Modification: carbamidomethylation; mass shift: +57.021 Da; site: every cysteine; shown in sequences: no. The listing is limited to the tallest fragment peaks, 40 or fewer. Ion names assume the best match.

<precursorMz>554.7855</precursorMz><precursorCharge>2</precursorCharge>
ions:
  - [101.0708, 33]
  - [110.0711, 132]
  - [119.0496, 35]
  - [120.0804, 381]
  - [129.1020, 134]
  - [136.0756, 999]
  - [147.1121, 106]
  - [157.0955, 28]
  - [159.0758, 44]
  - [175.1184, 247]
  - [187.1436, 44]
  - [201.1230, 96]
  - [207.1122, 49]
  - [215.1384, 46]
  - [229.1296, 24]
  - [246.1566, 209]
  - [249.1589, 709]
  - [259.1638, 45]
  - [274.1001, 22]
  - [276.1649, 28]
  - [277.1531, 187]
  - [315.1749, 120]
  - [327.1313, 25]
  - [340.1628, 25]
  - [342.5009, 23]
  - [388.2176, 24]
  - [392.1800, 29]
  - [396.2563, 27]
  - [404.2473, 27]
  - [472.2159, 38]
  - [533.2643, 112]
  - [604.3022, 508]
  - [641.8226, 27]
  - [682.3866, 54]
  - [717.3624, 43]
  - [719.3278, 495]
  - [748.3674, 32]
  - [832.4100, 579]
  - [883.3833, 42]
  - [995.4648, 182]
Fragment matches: y1 +R (175.1184); y2 +A (246.1566); y5 +SAE (533.2643); y6 +A (604.3022); y7 +D (719.3278); y8 +L (832.4100); y9 +Y (995.4648); b2 +IY (277.1531); y2-NH3 (229.1296); a2 (249.1589); int. AS (159.0758); int. DAS (274.1001); int. YLD (392.1800); imm. Y (136.0756)
Likeliest peptide: IYLDASAEAR (almost certain, 99%)
Mods: none
Precursor error: +0.4 ppm
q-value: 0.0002
Precursor neutral mass: 1107.556 Da
Residues whose order the peaks leave open: S6-E8

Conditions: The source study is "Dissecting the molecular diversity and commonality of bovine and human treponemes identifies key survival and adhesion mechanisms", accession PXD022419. Sample details: material: cell pellet. Protein digestion was performed with trypsin. Data were collected on Q Exactive.